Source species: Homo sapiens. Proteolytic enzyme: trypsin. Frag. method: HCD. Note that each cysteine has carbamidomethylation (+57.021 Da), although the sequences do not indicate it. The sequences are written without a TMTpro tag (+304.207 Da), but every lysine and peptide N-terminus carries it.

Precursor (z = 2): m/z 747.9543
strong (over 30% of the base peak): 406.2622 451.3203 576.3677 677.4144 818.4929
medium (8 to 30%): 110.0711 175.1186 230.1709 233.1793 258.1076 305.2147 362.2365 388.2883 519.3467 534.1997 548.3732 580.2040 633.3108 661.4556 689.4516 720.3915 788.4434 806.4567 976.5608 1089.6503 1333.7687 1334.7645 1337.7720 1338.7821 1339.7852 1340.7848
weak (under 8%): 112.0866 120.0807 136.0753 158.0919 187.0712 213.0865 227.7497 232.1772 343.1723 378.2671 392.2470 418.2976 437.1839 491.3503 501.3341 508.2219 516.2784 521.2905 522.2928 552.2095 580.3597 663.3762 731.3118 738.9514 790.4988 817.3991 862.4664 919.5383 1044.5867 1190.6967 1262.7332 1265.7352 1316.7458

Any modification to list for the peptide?
Nope.

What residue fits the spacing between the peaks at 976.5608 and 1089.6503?
The spacing comes out at 113.0895. That corresponds to leucine or isoleucine (L/I), residue mass 113.0841.

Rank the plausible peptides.
TLGIEPEK (confident)

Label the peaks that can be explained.
305.2147 tag ion
378.2671 a1
406.2622 b1
451.3203 y1
491.3503 a2
501.3341 b2-H2O
519.3467 b2
548.3732 a3
576.3677 b3
580.3597 y2
661.4556 a4
677.4144 y3
689.4516 b4
738.9514 parent-H2O++
788.4434 y4-H2O
790.4988 a5
806.4567 y4
818.4929 b5
919.5383 y5
976.5608 y6
1044.5867 b7
1089.6503 y7

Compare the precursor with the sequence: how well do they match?
The theoretical m/z is 747.9548, which gives an error of -0.7 ppm.

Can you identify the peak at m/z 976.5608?
m/z 976.5608 is assigned as y6, that is, the last 6 residues (GIEPEK), charge 1+.